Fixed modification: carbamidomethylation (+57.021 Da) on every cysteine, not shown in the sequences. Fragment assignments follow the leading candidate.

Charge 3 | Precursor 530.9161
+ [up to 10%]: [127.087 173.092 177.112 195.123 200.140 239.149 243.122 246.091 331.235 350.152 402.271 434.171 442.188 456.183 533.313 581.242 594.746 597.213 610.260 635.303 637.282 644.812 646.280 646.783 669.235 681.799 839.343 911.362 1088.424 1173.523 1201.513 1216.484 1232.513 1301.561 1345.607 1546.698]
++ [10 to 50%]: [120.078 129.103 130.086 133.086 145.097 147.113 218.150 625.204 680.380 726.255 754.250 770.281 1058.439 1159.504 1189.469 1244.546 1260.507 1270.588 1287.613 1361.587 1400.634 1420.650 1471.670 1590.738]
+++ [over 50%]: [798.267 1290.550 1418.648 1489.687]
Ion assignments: immonium F = 120.078, y1-H2O+ = 129.103, y1-NH3+ = 130.086, a2+ = 145.097, y1+ = 147.113, b2+ = 173.092, y2-H2O+ = 200.140, y2+ = 218.150, int MN = 246.091, y3+ = 331.235, int FMA = 350.152, y4+ = 402.271, y5+ = 533.313, y11-H2O++ = 635.303, y6+ = 680.380, b8+ = 911.362, b9+ = 1058.439, b10+ = 1189.469, a11+ = 1232.513, b11+ = 1260.507, y11-NH3+ = 1270.588, y11+ = 1287.613, y12-H2O+ = 1400.634, y12+ = 1418.648, y13-H2O+ = 1471.670, y13+ = 1489.687, precursor+ = 1590.738
Interpretation: TAMNVNEIFMAIAK and a calcium ion in place of two protons (+37.947 Da), position not fixed by the fragments
Match confidence: probable, 90%

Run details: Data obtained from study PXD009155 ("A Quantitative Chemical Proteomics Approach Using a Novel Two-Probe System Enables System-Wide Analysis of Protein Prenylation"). Species listed for the study: Homo sapiens and Mus musculus. Protease for the digest: trypsin. The instrument used was Q Exactive.